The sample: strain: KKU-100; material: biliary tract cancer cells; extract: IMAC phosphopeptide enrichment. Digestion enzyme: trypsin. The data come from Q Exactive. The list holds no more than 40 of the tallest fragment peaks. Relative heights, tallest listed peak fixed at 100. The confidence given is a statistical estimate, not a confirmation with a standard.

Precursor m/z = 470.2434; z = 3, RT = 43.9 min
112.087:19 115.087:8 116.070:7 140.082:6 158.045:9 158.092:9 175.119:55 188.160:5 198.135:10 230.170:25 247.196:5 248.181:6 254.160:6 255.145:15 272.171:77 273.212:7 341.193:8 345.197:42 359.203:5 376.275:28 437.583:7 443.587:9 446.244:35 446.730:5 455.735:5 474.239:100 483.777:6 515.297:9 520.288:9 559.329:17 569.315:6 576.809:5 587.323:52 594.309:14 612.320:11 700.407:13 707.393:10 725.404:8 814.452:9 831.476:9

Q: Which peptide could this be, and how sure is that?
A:
1) [+229.1629]-DEILNRS[+79.9663]PR [very strong, 99%]

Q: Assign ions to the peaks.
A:
175.119	y1
272.171	y2
345.197	b1
474.239	b2
587.323	b3
700.407	b4
814.452	b5
158.092	y1-NH3
254.160	y2-H2O
255.145	y2-NH3
341.193	y3-H3PO4
483.777	y8-H3PO4++
569.315	b3-H2O
520.288	b7-H3PO4++
446.244	a2
559.329	a3
437.583	parent-H3PO4+++
112.087	imm(R-NH3)
230.170	tag ion